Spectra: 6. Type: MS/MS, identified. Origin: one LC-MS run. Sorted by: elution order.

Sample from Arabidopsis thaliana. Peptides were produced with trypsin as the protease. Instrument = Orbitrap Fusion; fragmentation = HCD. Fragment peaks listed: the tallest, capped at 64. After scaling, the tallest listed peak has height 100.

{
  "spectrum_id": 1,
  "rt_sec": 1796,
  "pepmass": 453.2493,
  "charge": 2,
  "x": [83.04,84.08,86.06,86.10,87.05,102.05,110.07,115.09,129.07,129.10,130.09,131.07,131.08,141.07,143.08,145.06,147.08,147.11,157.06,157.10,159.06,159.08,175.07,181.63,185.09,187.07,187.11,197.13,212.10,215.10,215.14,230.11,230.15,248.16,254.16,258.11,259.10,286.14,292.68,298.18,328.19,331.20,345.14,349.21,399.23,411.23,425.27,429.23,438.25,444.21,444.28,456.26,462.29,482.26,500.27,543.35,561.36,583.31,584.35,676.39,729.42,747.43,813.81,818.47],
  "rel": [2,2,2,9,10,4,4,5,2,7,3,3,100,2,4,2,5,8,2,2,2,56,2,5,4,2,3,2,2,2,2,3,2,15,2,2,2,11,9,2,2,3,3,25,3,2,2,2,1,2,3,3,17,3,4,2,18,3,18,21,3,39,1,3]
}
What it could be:
- SAADVLTTK, 0.99
Calculated monoisotopic mass: 904.4866 Da
Measured neutral mass: 904.484 Da
Peptide ends: one end was not made by the enzyme
Order not fixed by the main ion series: none
Ions assigned: 131.08: a2; 159.08: b2; 747.43: y7; 349.21: y3; 676.39: y6; 561.36: y5; 462.29: y4; 248.16: y2; 286.14: int(ADV); 86.10: L/I immonium; 147.11: y1; 129.10: y1-H2O; 115.09: int(AA-CO); 143.08: int(AA); 230.11: b3; 345.14: b4; 130.09: y1-NH3; 331.20: y3-H2O; 729.42: y7-H2O; 187.11: int(DV-CO); 444.28: y4-H2O; 399.23: int(ADVL); 818.47: y8; 328.19: int(DVL); 141.07: b2-H2O; 187.07: int(AD); 215.14: int(LT); 84.08: K-NH3 immonium; 543.35: y5-H2O; 230.15: y2-H2O; 444.21: b5; 215.10: int(DV); 212.10: b3-H2O; 429.23: int(DVLT); 258.11: int(AAD); 197.13: int(LT-H2O)

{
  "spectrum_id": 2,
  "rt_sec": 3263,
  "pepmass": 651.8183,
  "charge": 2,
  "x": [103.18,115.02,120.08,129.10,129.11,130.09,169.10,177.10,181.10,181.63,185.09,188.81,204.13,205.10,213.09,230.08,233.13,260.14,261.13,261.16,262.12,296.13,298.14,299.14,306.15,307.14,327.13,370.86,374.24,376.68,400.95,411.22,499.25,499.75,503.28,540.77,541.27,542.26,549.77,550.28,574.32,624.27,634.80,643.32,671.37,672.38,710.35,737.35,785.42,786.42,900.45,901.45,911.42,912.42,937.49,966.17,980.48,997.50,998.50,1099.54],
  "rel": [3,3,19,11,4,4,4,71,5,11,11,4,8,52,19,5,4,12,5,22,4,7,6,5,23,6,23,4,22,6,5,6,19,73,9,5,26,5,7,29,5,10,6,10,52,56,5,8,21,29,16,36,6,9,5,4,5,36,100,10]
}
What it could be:
- GFTPDNPAELGGK, 0.99
Calculated monoisotopic mass: 1301.6252 Da
Measured neutral mass: 1301.622 Da
Peptide ends: one end was not made by the enzyme
Order not fixed by the main ion series: G1-F2, G12-K13
Ions assigned: 177.10: a2; 205.10: b2; 671.37: y7; 997.50: y10; 327.13: int(PDN); 306.15: b3; 261.16: y3; 374.24: y4; 785.42: y8; 213.09: int(PD); 499.25: y10²⁺; 120.08: F immonium; 900.45: y9; 185.09: int(PD-CO); 129.10: y1-H2O; 624.27: int(PDNPAE); 503.28: y5; 204.13: y2; 549.77: y11²⁺; 298.14: int(PAE); 411.22: int(PAEL); 540.77: y11-H2O²⁺; 574.32: y6; 230.08: int(DN); 130.09: y1-NH3; 169.10: int(PA)

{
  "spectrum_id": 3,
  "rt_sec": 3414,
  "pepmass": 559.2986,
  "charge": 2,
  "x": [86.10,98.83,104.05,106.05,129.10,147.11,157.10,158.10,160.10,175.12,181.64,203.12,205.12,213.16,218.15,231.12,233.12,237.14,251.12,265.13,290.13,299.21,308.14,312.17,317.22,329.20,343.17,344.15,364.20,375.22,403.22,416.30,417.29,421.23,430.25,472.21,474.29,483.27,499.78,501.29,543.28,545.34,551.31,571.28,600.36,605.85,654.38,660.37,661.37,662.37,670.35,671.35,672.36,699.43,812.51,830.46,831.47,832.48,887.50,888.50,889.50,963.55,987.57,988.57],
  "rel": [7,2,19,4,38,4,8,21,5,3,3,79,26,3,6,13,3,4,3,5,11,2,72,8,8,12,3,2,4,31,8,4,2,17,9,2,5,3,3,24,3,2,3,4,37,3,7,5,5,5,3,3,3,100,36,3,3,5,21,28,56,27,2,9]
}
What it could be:
- MVGGIDEVVAK, 0.95
Calculated monoisotopic mass: 1116.5849 Da
Measured neutral mass: 1116.583 Da
Peptide ends: one end was not made by the enzyme
Order not fixed by the main ion series: M1-V2, G3-I5
Ions assigned: 203.12: a2; 129.10: y1-H2O; 887.50: y9; 104.05: M immonium; 231.12: b2; 317.22: y3; 86.10: L/I immonium; 218.15: y2; 660.37: y6; 416.30: y4; 147.11: y1; 299.21: y3-H2O; 545.34: y5

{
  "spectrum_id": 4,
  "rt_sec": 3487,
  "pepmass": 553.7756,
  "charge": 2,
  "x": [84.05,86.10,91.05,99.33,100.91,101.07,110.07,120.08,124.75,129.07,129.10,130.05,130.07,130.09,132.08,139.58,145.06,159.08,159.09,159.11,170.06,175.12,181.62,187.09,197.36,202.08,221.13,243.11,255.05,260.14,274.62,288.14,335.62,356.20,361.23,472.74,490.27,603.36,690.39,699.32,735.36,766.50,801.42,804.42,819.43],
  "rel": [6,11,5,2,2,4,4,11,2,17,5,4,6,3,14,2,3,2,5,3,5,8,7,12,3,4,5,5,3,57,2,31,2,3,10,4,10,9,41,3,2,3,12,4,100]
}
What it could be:
- TWESLESVR, 0.99
Calculated monoisotopic mass: 1105.5404 Da
Measured neutral mass: 1105.537 Da
Peptide ends: one end was not made by the enzyme
Order not fixed by the main ion series: T1-W2, S7-V8
Ions assigned: 819.43: y7; 260.14: a2; 690.39: y6; 288.14: b2; 801.42: y7-H2O; 86.10: L/I immonium; 490.27: y4; 361.23: y3; 603.36: y5; 175.12: y1; 84.05: E-H2O immonium; 159.09: W immonium

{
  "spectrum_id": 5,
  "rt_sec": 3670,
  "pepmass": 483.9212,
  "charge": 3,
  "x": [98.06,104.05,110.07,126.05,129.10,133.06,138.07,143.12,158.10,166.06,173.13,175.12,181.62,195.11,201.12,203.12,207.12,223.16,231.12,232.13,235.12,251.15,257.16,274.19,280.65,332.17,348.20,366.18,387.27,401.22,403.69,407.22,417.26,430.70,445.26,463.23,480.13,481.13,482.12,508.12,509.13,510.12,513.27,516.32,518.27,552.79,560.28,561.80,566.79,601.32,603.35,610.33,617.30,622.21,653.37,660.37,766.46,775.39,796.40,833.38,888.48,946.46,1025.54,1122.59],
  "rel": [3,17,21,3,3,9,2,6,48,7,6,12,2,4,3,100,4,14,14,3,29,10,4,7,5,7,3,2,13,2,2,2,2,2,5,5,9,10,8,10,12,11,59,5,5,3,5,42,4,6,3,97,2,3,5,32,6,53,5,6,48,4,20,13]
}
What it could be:
- MVPPHIDGSEIVR, 0.99
Calculated monoisotopic mass: 1448.7446 Da
Measured neutral mass: 1448.742 Da
Peptide ends: one end was not made by the enzyme
Order not fixed by the main ion series: M1-V2
Ions assigned: 203.12: a2; 610.33: y11²⁺; 513.27: y9²⁺; 775.39: y7; 888.48: y8; 561.80: y10²⁺; 660.37: y6; 235.12: int(PH); 110.07: H immonium; 1025.54: y9; 104.05: M immonium; 223.16: int(HI-CO); 231.12: b2; 387.27: y3; 1122.59: y10; 175.12: y1; 251.15: int(HI); 332.17: int(PPH); 274.19: y2; 601.32: y11-H2O²⁺; 516.32: y4; 560.28: int(PPHID); 463.23: int(PHID); 445.26: int(PPHI); 207.12: int(PH-CO); 195.11: int(PP); 257.16: y2-NH3; 603.35: y5; 552.79: y10-H2O²⁺; 348.20: int(PHI); 366.18: int(HID); 617.30: int(PPHIDG); 407.22: y11³⁺

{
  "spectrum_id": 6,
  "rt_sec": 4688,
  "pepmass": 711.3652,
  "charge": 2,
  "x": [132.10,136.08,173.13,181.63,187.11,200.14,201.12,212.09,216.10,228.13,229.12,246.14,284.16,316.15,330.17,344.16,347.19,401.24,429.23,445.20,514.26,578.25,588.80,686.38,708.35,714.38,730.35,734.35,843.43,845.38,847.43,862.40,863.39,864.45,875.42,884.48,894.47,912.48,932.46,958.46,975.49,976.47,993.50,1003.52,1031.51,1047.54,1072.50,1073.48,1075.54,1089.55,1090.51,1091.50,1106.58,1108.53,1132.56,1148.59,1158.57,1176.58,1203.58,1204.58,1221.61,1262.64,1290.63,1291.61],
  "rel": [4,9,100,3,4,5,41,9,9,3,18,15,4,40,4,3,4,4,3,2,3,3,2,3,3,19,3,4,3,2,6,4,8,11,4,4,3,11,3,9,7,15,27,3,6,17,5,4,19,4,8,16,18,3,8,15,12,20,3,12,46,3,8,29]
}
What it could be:
- SLDIERPTYTNL, 0.99
Calculated monoisotopic mass: 1420.7198 Da
Measured neutral mass: 1420.716 Da
Peptide ends: one end was not made by the enzyme
Order not fixed by the main ion series: S1-L2, P7-T8
Ions assigned: 173.13: a2; 1221.61: y10; 201.12: b2; 316.15: b3; 993.50: y8; 1176.58: b10; 714.38: b6; 1075.54: b9; 1106.58: y9; 229.12: y2-NH3; 1047.54: a9; 976.47: y8-NH3; 1148.59: a10; 246.14: y2; 1158.57: b10-H2O; 1204.58: y10-NH3; 864.45: y7; 912.48: b8; 216.10: int(TN); 136.08: Y immonium; 1290.63: b11; 975.49: y8-H2O; 847.43: y7-NH3; 1089.55: y9-NH3; 884.48: a8; 330.17: y3-NH3; 401.24: a4; 132.10: y1; 347.19: y3; 514.26: int(DIER); 686.38: a6; 894.47: b8-H2O; 228.13: y2-H2O; 429.23: b4; 708.35: y6; 1262.64: a11; 588.80: b10²⁺